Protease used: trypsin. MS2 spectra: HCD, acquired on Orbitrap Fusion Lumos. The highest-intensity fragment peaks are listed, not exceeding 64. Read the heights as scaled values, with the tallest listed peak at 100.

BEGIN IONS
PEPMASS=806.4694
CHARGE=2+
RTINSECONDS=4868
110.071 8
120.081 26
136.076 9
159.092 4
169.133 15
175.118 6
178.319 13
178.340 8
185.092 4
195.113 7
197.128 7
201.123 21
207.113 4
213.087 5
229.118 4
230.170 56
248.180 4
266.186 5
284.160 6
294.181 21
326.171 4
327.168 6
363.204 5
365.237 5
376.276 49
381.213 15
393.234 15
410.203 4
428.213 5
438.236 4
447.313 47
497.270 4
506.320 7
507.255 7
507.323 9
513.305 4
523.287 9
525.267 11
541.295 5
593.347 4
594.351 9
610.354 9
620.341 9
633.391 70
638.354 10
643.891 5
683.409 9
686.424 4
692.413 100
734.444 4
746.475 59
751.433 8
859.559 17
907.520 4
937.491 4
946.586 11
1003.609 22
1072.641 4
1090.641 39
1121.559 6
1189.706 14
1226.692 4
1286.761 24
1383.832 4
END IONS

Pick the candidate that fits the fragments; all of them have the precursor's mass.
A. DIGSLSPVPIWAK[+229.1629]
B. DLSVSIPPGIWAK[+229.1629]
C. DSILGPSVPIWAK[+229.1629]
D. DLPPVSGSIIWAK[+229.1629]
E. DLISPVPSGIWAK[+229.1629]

Answer: D
b and y ions matched in the spectrum: 7 for A, 7 for B, 4 for C, 15 for D and 7 for E.

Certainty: secure, 99%
Fragment matches: 376.28 is y1, 447.31 is y2, 633.39 is y3, 746.48 is y4, 859.56 is y5, 946.59 is y6, 1003.61 is y7, 1090.64 is y8, 1189.71 is y9, 1286.76 is y10, 643.89 is y10++, 1383.83 is y11, 692.41 is y11++, 229.12 is b2, 326.17 is b3, 1072.64 is y8-H2O, 683.41 is y11-H2O++, 201.12 is a2, 169.13 is internal-PV-CO, 195.11 is internal-PP, 197.13 is internal-PV, 284.16 is internal-PVS, 294.18 is internal-PPV, 381.21 is internal-PPVS, 428.21 is internal-PVSGS, 438.24 is internal-PPVSG, 525.27 is internal-PPVSGS, 541.30 is internal-PVSGSI, 159.09 is Imm-W, 230.17 is whole tag